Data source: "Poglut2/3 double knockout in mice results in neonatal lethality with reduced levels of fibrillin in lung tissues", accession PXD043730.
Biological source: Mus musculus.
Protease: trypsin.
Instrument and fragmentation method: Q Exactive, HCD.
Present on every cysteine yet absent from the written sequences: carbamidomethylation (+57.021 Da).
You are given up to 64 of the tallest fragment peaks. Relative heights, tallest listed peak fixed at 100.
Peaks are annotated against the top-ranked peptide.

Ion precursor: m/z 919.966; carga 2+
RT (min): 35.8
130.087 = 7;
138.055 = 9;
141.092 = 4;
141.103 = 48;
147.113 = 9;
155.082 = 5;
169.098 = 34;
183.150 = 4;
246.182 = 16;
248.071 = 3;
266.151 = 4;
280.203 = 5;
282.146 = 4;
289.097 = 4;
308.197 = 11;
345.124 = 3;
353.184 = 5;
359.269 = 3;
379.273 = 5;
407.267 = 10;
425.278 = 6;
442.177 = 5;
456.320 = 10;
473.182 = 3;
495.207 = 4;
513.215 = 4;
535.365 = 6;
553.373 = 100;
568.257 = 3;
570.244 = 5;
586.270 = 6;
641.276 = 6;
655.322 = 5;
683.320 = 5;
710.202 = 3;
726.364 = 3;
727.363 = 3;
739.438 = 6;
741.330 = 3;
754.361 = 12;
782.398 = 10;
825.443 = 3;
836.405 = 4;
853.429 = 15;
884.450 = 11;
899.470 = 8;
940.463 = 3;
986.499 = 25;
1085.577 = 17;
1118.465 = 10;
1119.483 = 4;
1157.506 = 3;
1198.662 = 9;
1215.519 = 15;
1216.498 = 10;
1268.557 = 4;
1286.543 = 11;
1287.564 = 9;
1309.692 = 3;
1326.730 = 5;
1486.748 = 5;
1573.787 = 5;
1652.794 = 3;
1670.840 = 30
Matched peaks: y1 +K (147.113) | y2 +V (246.182) | y3 +I (359.269) | y4 +P (456.320) | y5 +P (553.373) | y7 +GE (739.438) | y8 +C (899.470) | y9 +S (986.499) | y10 +V (1085.577) | y11 +L (1198.662) | y12 +Q (1326.730) | y13 +C (1486.748) | y14 +S (1573.787) | y15 +P (1670.840) | y16++ +P (884.450) | b2 +AP (169.098) | b3 +P (266.151) | b4 +S (353.184) | b5 +C (513.215) | b6 +Q (641.276) | b7 +L (754.361) | b8 +V (853.429) | b9 +S (940.463) | b11 +CG (1157.506) | b12 +E (1286.543) | y1-NH3 (130.087) | y12-NH3 (1309.692) | b5-H2O (495.207) | b8-NH3 (836.405) | b12-H2O (1268.557) | a2 (141.103) | a7 (726.364) | internal SC (248.071) | internal PPS (282.146) | internal CQ (289.097) | internal PPI (308.197) | internal PSC (345.124) | internal PPIV (407.267) | internal PPSC (442.177) | internal PSCQ (473.182) | internal PSCQL (586.270) | internal PPSCQL (683.320)
Interpretation: APPSCQLVSCGEPPIVK (high)
PTMs: only the fixed ones | Formula: C79H131N21O25S2 | Calculated monoisotopic mass: 1837.9066 Da | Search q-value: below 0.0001 | Protein match: Sushi, von Willebrand factor type A, EGF and pentraxin domain-containing protein 1 (Svep1, A2AVA0) | Order taken from the database: none